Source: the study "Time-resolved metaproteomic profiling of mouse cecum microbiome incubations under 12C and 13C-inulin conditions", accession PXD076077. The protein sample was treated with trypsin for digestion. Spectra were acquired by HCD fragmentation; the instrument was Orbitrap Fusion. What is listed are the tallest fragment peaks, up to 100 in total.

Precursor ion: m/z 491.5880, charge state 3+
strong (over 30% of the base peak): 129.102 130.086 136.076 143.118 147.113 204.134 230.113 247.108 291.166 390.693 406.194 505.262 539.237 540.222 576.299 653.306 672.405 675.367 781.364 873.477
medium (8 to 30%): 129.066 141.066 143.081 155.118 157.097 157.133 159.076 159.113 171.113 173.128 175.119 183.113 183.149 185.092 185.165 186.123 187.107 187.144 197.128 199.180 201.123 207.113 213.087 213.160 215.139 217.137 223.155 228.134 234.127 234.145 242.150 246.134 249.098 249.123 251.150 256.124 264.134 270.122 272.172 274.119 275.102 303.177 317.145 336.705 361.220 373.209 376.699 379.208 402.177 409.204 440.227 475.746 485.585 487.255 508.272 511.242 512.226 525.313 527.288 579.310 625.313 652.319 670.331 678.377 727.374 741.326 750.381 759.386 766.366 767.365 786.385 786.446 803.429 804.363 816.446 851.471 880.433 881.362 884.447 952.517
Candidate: QYQHIQVAVDGSK
Match probability: 99%
Close rivals: none found
PTMs: none | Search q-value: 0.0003 | Measured neutral mass: 1471.742 Da
Matched peaks: 129.102 y1-H2O, 130.086 y1-NH3, 136.076 immonium Y, 143.118 int(VA-CO), 147.113 y1, 171.113 int(VA), 223.155 int(HI-CO), 228.134 int(QV), 234.145 y2, 242.150 int(IQ), 251.150 int(HI), 264.134 a2, 270.122 b4-H2O^2, 274.119 b2-H2O, 275.102 b2-NH3, 291.166 y3, 379.208 int(QHI), 390.693 b6-H2O^2, 402.177 b3-H2O, 406.194 y4, 440.227 b7-H2O^2, 475.746 b8-H2O^2, 485.585 parent-H2O^3, 487.255 y5-H2O, 505.262 y5, 527.288 y10^2, 539.237 b4-H2O, 540.222 b4-NH3, 576.299 y6, 652.319 b5-H2O, 653.306 b5-NH3, 670.331 b5, 675.367 y7, 781.364 b6-NH3, 803.429 y8, 880.433 b7-NH3